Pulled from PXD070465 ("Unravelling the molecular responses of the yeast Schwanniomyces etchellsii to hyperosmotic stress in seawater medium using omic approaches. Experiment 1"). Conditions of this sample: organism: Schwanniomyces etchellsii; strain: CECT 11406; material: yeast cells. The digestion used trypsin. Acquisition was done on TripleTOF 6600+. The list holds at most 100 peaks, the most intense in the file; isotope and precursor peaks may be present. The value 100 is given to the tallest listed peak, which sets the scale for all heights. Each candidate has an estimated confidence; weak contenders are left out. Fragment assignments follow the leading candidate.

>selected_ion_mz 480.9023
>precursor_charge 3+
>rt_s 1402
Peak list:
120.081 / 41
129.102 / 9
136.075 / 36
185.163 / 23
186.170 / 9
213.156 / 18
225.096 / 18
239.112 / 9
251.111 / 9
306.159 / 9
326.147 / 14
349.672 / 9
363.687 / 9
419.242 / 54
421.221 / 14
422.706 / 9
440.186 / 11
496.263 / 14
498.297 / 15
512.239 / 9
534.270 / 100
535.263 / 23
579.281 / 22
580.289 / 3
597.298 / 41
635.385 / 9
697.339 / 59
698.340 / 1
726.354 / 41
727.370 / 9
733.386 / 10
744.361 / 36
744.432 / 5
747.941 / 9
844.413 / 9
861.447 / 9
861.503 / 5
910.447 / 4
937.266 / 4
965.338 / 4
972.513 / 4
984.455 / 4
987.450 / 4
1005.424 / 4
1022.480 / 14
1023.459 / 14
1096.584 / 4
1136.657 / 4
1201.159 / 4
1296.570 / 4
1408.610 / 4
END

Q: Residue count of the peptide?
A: 12 residues.

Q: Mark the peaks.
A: 306.159 y2 +MR, 419.242 y3 +I, 534.270 y4 +D, 697.339 y5 +Y, 844.413 y6 +F, 422.706 y6²⁺, 225.096 b2 +SH, 326.147 b3 +T, 597.298 b6 +IGT, 744.361 b7 +F, 984.455 y8-H2O, 421.221 b4-H2O, 579.281 b6-H2O, 726.354 b7-H2O, 363.687 b7-H2O²⁺, 239.112 int HT, 120.081 immonium F, 136.075 immonium Y, 580.289 b6-H2O M+1, 698.340 y5 M+1

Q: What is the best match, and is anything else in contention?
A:
  SHTIGTFYDIMR - 99%

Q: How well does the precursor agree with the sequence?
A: Theoretical m/z = 480.9029, thus error = -1.2 ppm.

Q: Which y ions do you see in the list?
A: y2, y3, y4, y5 and y6.

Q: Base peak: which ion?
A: The annotation at m/z 534.270 is y4, which stands for the last 4 residues (DIMR), charge 1+.

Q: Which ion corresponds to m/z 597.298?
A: m/z 597.298, ion b6, the first 6 residues (SHTIGT), charge 1+.